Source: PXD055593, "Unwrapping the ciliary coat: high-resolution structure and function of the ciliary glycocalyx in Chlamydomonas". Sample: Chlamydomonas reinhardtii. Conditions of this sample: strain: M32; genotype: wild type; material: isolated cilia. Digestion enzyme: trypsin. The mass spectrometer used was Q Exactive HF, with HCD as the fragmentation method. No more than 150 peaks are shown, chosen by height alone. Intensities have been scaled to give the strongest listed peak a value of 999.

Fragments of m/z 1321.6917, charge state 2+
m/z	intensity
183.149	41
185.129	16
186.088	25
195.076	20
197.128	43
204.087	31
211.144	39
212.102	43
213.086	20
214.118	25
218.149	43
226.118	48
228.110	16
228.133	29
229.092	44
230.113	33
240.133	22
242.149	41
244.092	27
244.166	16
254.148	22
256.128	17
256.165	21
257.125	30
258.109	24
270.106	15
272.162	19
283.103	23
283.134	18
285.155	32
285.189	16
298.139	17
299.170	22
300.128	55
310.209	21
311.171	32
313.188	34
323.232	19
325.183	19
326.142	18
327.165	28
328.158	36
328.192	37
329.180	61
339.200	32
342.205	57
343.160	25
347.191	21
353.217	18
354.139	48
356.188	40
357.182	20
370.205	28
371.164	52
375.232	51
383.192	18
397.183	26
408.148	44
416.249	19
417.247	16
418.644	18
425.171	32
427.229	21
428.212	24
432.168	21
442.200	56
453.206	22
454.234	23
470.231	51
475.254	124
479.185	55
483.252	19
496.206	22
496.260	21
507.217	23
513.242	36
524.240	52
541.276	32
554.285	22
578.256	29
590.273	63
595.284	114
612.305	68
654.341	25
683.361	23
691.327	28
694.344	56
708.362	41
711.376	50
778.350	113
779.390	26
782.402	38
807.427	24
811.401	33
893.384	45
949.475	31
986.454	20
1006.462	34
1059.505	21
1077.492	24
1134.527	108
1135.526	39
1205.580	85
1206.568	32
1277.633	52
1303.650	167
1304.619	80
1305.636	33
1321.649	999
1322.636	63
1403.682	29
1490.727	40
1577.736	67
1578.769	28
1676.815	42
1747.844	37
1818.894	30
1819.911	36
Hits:
1) VANNAAAVLAAVSSVVAGALDSTDGAEAK | 98%
Intensity explained: 40%
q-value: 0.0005
Protein: AAA+ ATPase domain-containing protein (CHLRE_16g685450v5, A0A2K3CUR8)
Location: 1939-1967
Organism: Chlamydomonas reinhardtii
Precursor neutral mass: 2641.369 Da
Stretches of unproven order: V1-N3, N4-A5, G25-A26, A28-K29
Peak identities: 185.13: internal LA; 186.09: internal AN; 214.12: internal AAA; 218.15: y2; 228.13: internal VAG; 229.09: internal NN; 242.15: internal AAV; 244.09: internal DGA; 256.17: internal LAA; 257.13: internal NAA; 258.11: internal GAE; 285.16: b3; 299.17: internal VAGA; 300.13: internal ANN; 313.19: internal AAAV; 328.16: internal NAAA; 329.18: y3-H2O; 347.19: y3; 371.16: internal ANNA; 453.21: b5-NH3; 470.23: b5; 475.25: y5; 524.24: b6-NH3; 541.28: b6; 590.27: y6; 595.28: b7-NH3; 612.31: b7; 691.33: y7; 694.34: b8-NH3; 711.38: b8; 778.35: y8; 807.43: b9-NH3; 893.38: y9; 1006.46: y10; 1059.51: y11-H2O; 1077.49: y11; 1134.53: y12; 1135.53: y12 iso1; 1205.58: y13; 1304.62: y14; 1403.68: y15; 1490.73: y16; 1577.74: y17; 1676.82: y18; 1747.84: y19; 1818.89: y20; 1819.91: y20 iso1